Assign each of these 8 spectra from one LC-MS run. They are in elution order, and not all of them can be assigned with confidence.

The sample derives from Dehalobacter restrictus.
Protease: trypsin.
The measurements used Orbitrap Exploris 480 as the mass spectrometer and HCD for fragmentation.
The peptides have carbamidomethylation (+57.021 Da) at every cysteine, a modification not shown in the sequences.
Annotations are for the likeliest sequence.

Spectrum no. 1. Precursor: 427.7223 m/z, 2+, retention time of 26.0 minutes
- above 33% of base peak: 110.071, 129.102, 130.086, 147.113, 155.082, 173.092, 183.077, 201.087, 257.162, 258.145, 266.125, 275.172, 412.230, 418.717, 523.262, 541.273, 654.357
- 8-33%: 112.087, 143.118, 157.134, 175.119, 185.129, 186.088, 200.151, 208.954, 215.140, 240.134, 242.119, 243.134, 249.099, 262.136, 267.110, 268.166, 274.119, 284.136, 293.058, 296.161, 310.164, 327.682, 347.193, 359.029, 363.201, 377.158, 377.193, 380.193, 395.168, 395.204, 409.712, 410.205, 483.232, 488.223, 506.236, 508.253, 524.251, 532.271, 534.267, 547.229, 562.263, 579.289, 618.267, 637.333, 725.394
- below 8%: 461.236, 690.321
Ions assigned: 110.071 (immonium H) | 129.102 (y1-H2O) | 130.086 (y1-NH3) | 147.113 (y1) | 157.134 (internal AL-CO) | 173.092 (a2) | 183.077 (b2-H2O) | 185.129 (internal AL) | 201.087 (b2) | 215.140 (internal LE-CO) | 243.134 (internal LE) | 249.099 (internal EH-H2O) | 257.162 (y2-H2O) | 258.145 (y2-NH3) | 262.136 (y4-H2O²⁺) | 266.125 (internal HQ) | 267.110 (internal EH) | 275.172 (y2) | 296.161 (b3-H2O) | 327.682 (y5²⁺) | 363.201 (y6²⁺) | 377.158 (internal EHQ-H2O) | 380.193 (internal LEH) | 395.168 (internal EHQ) | 395.204 (y3-NH3) | 412.230 (y3) | 418.717 (parent-H2O²⁺) | 508.253 (internal LEHQ) | 523.262 (y4-H2O) | 524.251 (y4-NH3) | 541.273 (y4) | 562.263 (b5-H2O) | 637.333 (y5-NH3) | 654.357 (y5) | 690.321 (b6-H2O) | 725.394 (y6)
Possible sequences:
- EALEHQK (98%)
Bonds covered: 6 of 6
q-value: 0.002
Looks chimeric with: M(ox)RQDAEANAEK (3+), giving 347.193 (y3) | 461.236 (y4) | 532.271 (y5) | 547.229 (b4) | 618.267 (b5)

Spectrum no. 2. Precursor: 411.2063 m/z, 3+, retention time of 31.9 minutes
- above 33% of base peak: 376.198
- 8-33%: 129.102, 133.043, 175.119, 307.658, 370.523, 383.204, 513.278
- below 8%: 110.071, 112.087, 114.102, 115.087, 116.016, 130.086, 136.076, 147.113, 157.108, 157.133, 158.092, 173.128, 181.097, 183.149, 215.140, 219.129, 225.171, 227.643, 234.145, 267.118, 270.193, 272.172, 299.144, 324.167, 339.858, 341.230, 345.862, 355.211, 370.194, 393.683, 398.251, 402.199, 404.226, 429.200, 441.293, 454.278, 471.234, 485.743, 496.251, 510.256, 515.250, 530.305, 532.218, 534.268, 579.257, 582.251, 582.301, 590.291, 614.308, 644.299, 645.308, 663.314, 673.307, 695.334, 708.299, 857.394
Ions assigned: no assignments
Possible sequences: no confident match

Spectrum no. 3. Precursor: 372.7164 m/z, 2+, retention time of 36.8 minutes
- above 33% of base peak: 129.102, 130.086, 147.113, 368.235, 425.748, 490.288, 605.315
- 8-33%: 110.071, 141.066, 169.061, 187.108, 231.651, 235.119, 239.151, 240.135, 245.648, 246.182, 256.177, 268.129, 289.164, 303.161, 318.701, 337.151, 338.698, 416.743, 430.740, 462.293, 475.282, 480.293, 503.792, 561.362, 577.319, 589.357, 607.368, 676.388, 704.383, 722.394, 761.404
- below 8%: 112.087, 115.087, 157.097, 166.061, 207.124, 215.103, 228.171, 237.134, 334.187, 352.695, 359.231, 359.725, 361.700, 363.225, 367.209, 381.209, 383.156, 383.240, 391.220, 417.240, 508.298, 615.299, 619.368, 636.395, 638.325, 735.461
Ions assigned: no assignments
Possible sequences: unassigned

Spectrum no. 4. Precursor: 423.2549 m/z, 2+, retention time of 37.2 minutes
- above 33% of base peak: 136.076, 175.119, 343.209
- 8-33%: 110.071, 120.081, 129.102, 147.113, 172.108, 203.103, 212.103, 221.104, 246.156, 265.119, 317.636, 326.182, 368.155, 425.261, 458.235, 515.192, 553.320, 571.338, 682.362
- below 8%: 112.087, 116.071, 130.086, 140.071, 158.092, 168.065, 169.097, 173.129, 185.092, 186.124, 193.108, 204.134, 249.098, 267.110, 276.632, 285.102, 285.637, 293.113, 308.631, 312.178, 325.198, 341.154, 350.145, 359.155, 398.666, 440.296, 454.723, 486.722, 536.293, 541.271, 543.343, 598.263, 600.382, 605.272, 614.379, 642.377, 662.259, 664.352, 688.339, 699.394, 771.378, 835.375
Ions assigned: 112.087 (immonium R-NH3) | 129.102 (y1-H2O) | 130.086 (y1-NH3) | 147.113 (y1) | 186.124 (y2-H2O) | 204.134 (y2) | 440.296 (b4) | 543.343 (a5) | 553.320 (b5-H2O) | 571.338 (b5) | 614.379 (a6) | 642.377 (b6) | 682.362 (b7-NH3) | 699.394 (b7)
Possible sequences:
- RLVAMAGK (70%)
- another sequence or form (30%)
Looks chimeric with: TEHM(ox)FM(ox)DPAR (3+), giving 175.119 (y1) | 246.156 (y2) | 343.209 (y3) | 368.155 (b3) | 458.235 (y4) | 515.192 (b4) | 605.272 (y5) | 662.259 (b5)

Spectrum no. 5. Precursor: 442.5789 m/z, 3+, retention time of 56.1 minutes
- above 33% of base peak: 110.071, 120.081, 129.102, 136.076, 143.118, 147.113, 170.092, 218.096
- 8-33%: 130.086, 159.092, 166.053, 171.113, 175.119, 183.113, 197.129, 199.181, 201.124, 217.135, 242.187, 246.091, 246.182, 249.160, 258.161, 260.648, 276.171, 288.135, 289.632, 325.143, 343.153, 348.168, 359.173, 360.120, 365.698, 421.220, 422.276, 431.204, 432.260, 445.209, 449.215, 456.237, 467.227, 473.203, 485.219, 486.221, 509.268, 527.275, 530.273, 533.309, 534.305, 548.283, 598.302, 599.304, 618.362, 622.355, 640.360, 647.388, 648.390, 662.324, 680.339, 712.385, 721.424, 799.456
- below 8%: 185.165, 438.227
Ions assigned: 110.071 (immonium H) | 129.102 (y1-H2O) | 130.086 (y1-NH3) | 147.113 (y1) | 159.092 (immonium W) | 201.124 (a2) | 246.182 (y2) | 348.168 (b3-H2O) | 432.260 (y3) | 449.215 (b4-H2O) | 467.227 (b4) | 533.309 (y4) | 548.283 (b5-H2O) | 662.324 (b6-H2O) | 680.339 (b6)
Possible sequences:
- EVHTVNLTWVK (99%)
Bonds covered: 6 of 10
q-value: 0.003

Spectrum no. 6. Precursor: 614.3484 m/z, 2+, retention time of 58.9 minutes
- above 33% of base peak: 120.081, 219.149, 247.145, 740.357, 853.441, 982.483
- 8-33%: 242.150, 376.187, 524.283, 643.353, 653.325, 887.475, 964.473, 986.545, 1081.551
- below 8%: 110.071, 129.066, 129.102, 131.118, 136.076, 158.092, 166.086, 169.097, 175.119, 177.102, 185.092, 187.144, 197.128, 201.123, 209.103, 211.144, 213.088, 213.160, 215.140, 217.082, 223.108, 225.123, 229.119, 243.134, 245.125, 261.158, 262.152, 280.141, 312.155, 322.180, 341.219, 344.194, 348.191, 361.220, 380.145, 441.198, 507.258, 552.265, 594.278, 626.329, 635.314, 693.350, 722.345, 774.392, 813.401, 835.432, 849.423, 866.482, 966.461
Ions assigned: 158.092 (y1-NH3) | 175.119 (y1) | 225.123 (b2-NH3) | 242.150 (b2) | 322.180 (y6²⁺) | 341.219 (b3) | 626.329 (y6-NH3) | 643.353 (y6) | 774.392 (y7) | 887.475 (y8) | 986.545 (y9)
Possible sequences:
- IQVLMPGNSLR (80%)
- another sequence or form (20%)
Looks chimeric with: FVELSEYVSR (2+), giving 247.145 (b2) | 262.152 (y2) | 361.220 (y3) | 376.187 (b3) | 524.283 (y4) | 653.325 (y5) | 740.357 (y6) | 853.441 (y7) | 982.483 (y8) | 1081.551 (y9)

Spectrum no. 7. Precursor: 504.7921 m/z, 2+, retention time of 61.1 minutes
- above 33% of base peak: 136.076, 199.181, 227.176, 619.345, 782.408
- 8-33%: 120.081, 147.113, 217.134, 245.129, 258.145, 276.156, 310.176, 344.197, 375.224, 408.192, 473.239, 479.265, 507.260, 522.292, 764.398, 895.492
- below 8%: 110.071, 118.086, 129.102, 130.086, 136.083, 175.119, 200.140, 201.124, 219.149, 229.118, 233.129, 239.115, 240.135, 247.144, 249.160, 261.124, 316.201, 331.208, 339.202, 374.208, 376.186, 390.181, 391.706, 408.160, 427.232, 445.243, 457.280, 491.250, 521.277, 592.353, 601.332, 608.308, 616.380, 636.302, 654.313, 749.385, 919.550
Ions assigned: 120.081 (immonium F) | 129.102 (y1-H2O) | 130.086 (y1-NH3) | 136.076 (immonium Y) | 147.113 (y1) | 199.181 (a2) | 201.124 (internal VE-CO) | 217.134 (internal PF-CO) | 219.149 (internal FV-CO) | 227.176 (b2) | 229.118 (internal VE) | 233.129 (internal YP-CO) | 245.129 (internal PF) | 247.144 (internal FV) | 258.145 (y2-H2O) | 261.124 (internal YP) | 276.156 (y2) | 310.176 (y5²⁺) | 344.197 (internal PFV) | 374.208 (internal LYP) | 375.224 (y3) | 376.186 (internal FVE) | 391.706 (y6²⁺) | 408.192 (internal YPF) | 473.239 (internal PFVE) | 507.260 (internal YPFV) | 521.277 (internal LYPF) | 522.292 (y4) | 601.332 (y5-H2O) | 619.345 (y5) | 764.398 (y6-H2O) | 782.408 (y6) | 895.492 (y7)
Possible sequences:
- ILYPFVEK (98%)
Bonds covered: 7 of 7
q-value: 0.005

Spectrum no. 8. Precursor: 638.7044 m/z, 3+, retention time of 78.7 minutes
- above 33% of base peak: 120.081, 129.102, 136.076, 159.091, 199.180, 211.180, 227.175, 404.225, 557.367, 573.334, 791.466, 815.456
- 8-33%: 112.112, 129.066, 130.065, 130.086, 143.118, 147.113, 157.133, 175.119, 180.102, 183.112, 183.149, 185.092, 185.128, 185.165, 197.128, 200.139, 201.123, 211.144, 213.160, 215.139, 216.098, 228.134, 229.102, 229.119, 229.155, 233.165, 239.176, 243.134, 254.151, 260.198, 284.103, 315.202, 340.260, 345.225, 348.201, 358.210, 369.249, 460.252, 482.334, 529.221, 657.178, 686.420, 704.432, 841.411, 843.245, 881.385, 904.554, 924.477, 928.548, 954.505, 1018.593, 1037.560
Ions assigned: 120.081 (immonium F) | 129.102 (y1-H2O) | 130.086 (y1-NH3) | 147.113 (y1) | 159.091 (immonium W) | 199.180 (a2) | 227.175 (b2) | 260.198 (y2) | 340.260 (b3) | 369.249 (internal IIAA) | 482.334 (b5) | 529.221 (internal PMWN) | 557.367 (y5) | 686.420 (y6-H2O) | 704.432 (y6) | 791.466 (y7) | 904.554 (y8) | 1018.593 (y9)
Possible sequences:
- IIIAAPMWNLSFPSILK (99%)
Bonds covered: 10 of 16
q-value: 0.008